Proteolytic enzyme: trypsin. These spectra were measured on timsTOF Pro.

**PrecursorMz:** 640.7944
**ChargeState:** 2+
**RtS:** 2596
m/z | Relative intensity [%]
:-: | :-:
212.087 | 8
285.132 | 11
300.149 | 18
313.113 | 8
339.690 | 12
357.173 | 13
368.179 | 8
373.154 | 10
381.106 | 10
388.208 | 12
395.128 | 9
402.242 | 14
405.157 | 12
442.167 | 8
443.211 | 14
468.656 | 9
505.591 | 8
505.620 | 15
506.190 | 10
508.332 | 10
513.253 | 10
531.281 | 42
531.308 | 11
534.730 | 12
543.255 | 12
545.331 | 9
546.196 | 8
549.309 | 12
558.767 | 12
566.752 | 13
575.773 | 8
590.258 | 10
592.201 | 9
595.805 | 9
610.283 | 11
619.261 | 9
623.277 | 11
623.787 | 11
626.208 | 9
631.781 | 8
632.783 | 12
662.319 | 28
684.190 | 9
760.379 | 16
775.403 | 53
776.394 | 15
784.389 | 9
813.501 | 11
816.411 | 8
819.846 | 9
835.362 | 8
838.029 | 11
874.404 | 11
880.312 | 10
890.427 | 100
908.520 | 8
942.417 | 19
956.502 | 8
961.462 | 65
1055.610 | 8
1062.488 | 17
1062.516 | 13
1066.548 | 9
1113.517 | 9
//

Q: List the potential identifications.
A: MSTADLMENLR (high)

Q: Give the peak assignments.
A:
int(ADL): 300.149
int(ENL): 357.173
b4-H2O: 373.154
y6++: 388.208
y3: 402.242
b5: 506.190
y4: 531.281
b6: 619.261
precursor-H2O++: 631.781
y5: 662.319
y6: 775.403
y7: 890.427
y8: 961.462
y9: 1062.516

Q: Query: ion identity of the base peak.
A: The m/z 890.427 peak is y7, meaning the last 7 residues (DLMENLR), charge 1+.

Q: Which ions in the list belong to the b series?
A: b5 and b6.

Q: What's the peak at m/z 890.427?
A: m/z 890.427, ion y7, the last 7 residues (DLMENLR), charge 1+.